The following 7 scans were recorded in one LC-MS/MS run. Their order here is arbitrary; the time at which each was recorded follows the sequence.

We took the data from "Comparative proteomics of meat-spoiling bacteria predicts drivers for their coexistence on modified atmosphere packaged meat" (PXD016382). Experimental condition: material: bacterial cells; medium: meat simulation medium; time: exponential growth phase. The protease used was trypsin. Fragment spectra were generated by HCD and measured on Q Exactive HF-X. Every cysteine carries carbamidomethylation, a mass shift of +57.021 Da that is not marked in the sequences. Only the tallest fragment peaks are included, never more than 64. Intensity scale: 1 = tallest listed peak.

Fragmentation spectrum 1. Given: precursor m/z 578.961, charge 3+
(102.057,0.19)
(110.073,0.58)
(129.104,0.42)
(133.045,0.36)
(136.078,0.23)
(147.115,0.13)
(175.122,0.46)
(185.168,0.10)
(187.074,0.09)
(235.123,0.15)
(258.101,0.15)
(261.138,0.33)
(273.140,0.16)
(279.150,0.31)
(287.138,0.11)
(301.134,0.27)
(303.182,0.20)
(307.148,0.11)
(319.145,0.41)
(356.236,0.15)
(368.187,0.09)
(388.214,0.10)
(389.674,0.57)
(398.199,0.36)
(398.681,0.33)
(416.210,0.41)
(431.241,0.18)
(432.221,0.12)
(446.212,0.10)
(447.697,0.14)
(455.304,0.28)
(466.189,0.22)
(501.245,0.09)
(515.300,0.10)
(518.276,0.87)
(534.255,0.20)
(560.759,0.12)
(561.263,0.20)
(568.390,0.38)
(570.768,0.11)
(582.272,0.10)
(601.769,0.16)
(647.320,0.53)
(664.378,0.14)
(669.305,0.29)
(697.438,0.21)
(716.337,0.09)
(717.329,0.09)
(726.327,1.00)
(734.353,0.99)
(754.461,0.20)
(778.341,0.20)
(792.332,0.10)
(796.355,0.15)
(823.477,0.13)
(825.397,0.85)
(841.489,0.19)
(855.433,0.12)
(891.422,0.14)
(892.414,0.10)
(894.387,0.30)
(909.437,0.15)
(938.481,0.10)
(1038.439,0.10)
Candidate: KQVVLEGSCSESQQR
Confidence: 99%
Fragment ions: E immonium 102.057; C(cam) immonium 133.045; y(1) 175.122; y(2) 303.182; b(3) 356.236; y(3) 431.241; y(7) 2+ 447.697; b(4) 455.304; y(4)-NH3 501.245; y(4) 518.276; b(5) 568.390; y(5) 647.320; b(6) 697.438; y(6)-H2O 716.337; y(6)-NH3 717.329; y(6) 734.353; b(7) 754.461; b(8)-H2O 823.477; b(8) 841.489; y(7) 894.387; y(9) 1038.439
RT: 27.0 min

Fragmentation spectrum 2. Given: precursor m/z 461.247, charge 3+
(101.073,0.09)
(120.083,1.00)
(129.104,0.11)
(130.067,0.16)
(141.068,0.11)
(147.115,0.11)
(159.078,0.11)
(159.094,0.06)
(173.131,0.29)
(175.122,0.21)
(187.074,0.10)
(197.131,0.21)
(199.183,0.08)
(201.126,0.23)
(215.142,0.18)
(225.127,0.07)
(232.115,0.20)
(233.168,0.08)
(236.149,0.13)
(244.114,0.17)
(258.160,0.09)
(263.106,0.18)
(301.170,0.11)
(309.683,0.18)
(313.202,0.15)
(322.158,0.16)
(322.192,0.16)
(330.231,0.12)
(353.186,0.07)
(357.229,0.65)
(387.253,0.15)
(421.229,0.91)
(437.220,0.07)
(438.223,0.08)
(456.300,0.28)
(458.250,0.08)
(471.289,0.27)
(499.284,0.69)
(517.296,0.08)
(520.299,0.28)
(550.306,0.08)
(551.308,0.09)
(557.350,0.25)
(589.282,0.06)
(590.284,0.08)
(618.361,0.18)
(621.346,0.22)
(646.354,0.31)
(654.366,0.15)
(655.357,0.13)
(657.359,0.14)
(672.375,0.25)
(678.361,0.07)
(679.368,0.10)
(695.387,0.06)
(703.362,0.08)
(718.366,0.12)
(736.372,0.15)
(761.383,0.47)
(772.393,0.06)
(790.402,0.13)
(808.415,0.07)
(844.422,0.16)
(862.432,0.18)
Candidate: RVGWFDTVVM(+15.99)R
Confidence: 99%
Fragment ions: F immonium 120.083; W immonium 159.094; internal TV-CO 173.131; y(1) 175.122; internal TV 201.126; y(2)-CH4SO 258.160; internal FD 263.106; b(3) 313.202; y(2) 322.158; y(3)-CH4SO 357.229; y(3) 421.229; y(4)-CH4SO 456.300; a(4) 471.289; b(4) 499.284; y(4) 520.299; y(5)-CH4SO 557.350; a(5) 618.361; y(5) 621.346; b(5) 646.354; y(6)-CH4SO 672.375; y(6)-H2O 718.366; y(6) 736.372; b(6) 761.383; b(7)-H2O 844.422; b(7) 862.432
RT: 47.3 min

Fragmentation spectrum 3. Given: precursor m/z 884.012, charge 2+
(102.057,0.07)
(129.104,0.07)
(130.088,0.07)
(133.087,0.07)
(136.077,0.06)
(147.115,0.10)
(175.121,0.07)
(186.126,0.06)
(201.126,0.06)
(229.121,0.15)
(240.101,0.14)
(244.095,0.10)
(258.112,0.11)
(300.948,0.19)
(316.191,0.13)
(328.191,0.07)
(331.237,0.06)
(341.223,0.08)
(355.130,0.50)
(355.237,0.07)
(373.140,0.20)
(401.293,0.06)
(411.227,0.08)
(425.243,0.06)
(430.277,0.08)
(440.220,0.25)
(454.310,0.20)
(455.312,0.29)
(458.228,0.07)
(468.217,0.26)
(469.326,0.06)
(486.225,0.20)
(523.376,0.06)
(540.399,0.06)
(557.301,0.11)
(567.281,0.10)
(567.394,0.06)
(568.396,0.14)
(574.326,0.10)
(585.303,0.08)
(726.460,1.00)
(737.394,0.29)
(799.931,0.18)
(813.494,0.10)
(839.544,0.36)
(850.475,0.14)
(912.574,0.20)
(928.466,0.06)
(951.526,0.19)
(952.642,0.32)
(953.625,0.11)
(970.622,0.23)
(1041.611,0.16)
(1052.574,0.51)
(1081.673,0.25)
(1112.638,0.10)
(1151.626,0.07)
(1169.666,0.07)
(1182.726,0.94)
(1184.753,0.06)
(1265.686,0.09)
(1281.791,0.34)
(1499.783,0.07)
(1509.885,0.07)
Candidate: EQDLVTELIPEVIIR
Confidence: 99%
Fragment ions: a(1) 102.057; y(1) 175.121; internal VT 201.126; internal DL 229.121; b(2)-H2O 240.101; internal QD 244.095; b(2) 258.112; internal DLV 328.191; b(3)-H2O 355.130; b(3) 373.140; y(3) 401.293; a(4) 458.228; b(4)-H2O 468.217; b(4) 486.225; b(5)-H2O 567.281; y(6) 726.460; y(7) 839.544; b(8) 928.466; y(9) 1081.673; y(10) 1182.726; y(11) 1281.791
RT: 66.8 min

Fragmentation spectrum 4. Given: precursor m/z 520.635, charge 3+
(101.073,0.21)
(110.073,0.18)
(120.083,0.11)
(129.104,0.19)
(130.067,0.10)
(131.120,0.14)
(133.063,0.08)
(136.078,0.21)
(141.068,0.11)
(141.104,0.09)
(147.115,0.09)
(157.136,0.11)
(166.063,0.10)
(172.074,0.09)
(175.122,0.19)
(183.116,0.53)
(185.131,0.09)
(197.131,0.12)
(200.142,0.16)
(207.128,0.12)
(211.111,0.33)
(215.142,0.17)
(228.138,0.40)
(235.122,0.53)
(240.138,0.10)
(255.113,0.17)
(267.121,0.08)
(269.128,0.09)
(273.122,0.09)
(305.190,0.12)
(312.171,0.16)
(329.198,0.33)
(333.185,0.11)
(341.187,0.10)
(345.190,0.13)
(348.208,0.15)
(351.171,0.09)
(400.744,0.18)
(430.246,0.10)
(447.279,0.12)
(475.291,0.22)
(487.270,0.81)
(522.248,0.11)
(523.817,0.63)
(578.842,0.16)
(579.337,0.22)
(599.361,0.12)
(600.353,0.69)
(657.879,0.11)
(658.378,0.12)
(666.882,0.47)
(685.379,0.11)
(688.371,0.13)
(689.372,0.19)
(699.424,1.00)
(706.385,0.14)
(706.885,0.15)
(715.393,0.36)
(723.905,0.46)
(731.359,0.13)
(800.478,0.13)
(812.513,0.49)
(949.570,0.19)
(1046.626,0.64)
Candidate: LNGTQPHIVIGTPGR
Confidence: 99%
Fragment ions: Q immonium 101.073; H immonium 110.073; internal NG 172.074; y(1) 175.122; a(2) 200.142; internal PH-CO 207.128; b(2)-NH3 211.111; b(2) 228.138; internal PH 235.122; internal NGT-H2O 255.113; internal NGT 273.122; y(3)-NH3 312.171; y(3) 329.198; internal PHI 348.208; y(4) 430.246; internal PHIV 447.279; y(9) 2+ 475.291; y(5) 487.270; y(10) 2+ 523.817; y(11)-H2O 2+ 578.842; y(11)-NH3 2+ 579.337; y(6) 600.353; y(13)-H2O 2+ 657.879; y(13)-H2O 2+ M+1 658.378; y(13) 2+ 666.882; y(7) 699.424; y(14)-NH3 2+ 715.393; y(14) 2+ 723.905; b(7)-NH3 731.359; y(8) 812.513; y(9) 949.570; y(10) 1046.626
RT: 38.4 min

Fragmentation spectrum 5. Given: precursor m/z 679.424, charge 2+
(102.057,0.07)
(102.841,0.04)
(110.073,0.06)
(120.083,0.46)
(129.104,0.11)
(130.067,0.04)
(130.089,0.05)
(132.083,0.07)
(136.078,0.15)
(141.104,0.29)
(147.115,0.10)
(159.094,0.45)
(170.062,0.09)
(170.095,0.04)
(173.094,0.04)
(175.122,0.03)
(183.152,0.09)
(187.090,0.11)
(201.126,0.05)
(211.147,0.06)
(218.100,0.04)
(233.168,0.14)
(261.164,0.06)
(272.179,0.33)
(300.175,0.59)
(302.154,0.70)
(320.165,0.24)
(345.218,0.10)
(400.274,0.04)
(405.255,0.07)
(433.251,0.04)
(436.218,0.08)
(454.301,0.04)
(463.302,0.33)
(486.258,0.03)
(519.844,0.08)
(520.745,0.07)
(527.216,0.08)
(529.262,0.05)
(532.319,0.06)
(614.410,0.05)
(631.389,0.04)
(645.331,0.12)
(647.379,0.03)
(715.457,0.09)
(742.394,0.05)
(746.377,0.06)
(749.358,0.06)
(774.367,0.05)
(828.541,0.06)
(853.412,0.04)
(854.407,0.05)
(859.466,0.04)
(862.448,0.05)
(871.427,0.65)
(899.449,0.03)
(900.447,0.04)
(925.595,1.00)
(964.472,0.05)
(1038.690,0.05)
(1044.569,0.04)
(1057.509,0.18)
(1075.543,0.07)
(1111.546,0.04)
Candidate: ATFLPLTTIKPR
Confidence: 95%
Alternative assignments: ATFLPITTIKPR, probability 5%
I/L variants: identical fragment masses.
Fragment ions (best match): F immonium 120.083; b(2) 173.094; y(1) 175.122; y(2) 272.179; b(3)-H2O 302.154; b(3) 320.165; y(3) 400.274; a(4) 405.255; b(4) 433.251; y(8)-H2O 2+ 454.301; y(8) 2+ 463.302; y(9) 2+ 519.844; y(5) 614.410; y(6) 715.457; y(7) 828.541; y(8) 925.595; y(9) 1038.690
RT: 50.0 min

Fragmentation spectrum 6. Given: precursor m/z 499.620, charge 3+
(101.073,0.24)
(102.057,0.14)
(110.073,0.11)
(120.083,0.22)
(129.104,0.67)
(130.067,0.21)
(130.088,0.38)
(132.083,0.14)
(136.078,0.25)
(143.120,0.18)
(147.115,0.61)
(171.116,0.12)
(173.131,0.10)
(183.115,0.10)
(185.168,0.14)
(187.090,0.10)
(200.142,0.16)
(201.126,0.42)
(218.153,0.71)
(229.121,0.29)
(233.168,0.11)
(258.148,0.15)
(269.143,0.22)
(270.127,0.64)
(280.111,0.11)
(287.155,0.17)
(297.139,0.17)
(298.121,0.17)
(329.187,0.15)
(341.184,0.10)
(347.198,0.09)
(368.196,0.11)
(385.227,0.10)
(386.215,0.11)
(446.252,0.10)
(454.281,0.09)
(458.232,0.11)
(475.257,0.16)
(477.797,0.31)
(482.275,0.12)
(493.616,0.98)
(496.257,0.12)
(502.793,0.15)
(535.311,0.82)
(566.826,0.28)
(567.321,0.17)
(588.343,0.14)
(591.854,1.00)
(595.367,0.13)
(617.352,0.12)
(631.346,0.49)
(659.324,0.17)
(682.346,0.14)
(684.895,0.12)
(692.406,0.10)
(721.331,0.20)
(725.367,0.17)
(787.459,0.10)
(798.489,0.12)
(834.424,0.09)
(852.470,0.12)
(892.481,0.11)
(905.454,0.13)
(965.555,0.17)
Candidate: QWIDRPLIQEAK
Confidence: 99%
Fragment ions: a(1) 101.073; E immonium 102.057; y(1)-H2O 129.104; y(1)-NH3 130.088; y(1) 147.115; y(2)-H2O 200.142; y(2)-NH3 201.126; y(2) 218.153; internal ID 229.121; a(2) 287.155; b(2)-H2O 297.139; b(2)-NH3 298.121; y(3)-H2O 329.187; b(5)-H2O 2+ 341.184; y(3) 347.198; internal IDR 385.227; b(7)-H2O 2+ 446.252; y(4)-NH3 458.232; y(4) 475.257; y(8) 2+ 477.797; internal IDRP 482.275; parent-H2O 3+ 493.616; b(8)-H2O 2+ 502.793; y(9) 2+ 535.311; b(9)-H2O 2+ 566.826; b(9)-NH3 2+ 567.321; y(5) 588.343; y(10) 2+ 591.854; b(10)-H2O 2+ 631.346; b(5)-NH3 682.346; y(11) 2+ 684.895; y(7) 798.489; b(7)-NH3 892.481
RT: 43.1 min

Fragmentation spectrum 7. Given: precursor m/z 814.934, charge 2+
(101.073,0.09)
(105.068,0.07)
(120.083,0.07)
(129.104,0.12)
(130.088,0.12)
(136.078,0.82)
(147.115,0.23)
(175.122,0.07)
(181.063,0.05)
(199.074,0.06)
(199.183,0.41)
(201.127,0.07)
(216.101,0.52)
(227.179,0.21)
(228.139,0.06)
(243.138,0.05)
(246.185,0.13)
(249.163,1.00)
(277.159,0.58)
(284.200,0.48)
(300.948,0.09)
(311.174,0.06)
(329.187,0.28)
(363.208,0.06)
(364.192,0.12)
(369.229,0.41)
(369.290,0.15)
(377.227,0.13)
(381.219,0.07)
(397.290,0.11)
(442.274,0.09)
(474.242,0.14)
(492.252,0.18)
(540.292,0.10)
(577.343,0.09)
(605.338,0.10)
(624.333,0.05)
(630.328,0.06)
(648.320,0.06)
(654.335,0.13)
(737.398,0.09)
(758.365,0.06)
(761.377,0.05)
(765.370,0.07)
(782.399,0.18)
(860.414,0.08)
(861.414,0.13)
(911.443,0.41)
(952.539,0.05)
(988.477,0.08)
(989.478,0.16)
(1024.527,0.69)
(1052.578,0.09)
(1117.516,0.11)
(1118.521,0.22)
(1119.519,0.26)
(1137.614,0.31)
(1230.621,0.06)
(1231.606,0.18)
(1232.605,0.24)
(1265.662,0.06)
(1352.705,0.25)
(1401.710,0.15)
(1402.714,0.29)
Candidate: YLSQILEQNYMVK
Confidence: 99%
Fragment ions: Q immonium 101.073; y(1)-H2O 129.104; y(1)-NH3 130.088; Y immonium 136.078; y(1) 147.115; internal IL-CO 199.183; internal LS 201.127; internal SQ 216.101; internal IL 227.179; internal LE 243.138; y(2) 246.185; a(2) 249.163; b(2) 277.159; internal LSQ-H2O 311.174; internal LSQ 329.187; b(3) 364.192; y(3) 377.227; internal LSQI 442.274; b(4)-H2O 474.242; b(4) 492.252; y(4) 540.292; a(5) 577.343; b(5) 605.338; y(10)-H2O 2+ 624.333; y(5) 654.335; y(6)-NH3 765.370; y(6) 782.399; y(7) 911.443; y(8) 1024.527; y(9) 1137.614; y(10) 1265.662; y(11) 1352.705
RT: 53.6 min